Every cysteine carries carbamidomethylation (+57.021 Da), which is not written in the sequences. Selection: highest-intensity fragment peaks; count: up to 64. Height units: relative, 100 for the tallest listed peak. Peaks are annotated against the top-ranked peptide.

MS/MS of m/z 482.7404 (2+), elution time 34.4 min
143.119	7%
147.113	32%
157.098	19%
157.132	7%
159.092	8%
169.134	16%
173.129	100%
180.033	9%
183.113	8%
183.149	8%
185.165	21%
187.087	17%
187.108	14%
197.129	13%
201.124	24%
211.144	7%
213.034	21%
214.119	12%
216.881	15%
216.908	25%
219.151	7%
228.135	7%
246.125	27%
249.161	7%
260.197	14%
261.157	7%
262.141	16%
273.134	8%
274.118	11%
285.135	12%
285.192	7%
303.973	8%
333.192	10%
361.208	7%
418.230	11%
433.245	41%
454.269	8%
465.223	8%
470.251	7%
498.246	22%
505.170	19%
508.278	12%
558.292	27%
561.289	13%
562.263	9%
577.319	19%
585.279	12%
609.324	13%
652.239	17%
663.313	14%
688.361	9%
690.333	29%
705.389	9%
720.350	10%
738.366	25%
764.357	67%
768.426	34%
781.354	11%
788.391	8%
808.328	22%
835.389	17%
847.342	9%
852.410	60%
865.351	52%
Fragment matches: y1 +K at 147.11 | y2 +W at 333.19 | y4 +DN at 562.26 | y5 +T at 663.31 | y6 +T at 764.36 | b2 +SI at 201.12 | b2-H2O at 183.11 | a2 at 173.13 | imm(W) at 159.09
Top candidate: SITTDNWK (confident, 99%)
Modified residues: none
Elemental formula: C42H65N11O15
Monoisotopic mass: 963.4662 Da
Backbone bonds with an ion: 5 of 7
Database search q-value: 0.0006
Protein match: Leukotriene A-4 hydrolase (LTA4H, Q3SZH7)
Species: Bos taurus

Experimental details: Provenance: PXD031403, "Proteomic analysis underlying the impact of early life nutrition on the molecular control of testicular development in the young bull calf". Derived from Bos taurus. Experimental condition: material: testes parenchyma. Digestion of the proteins employed trypsin. Fragment spectra were generated by HCD and measured on Q Exactive.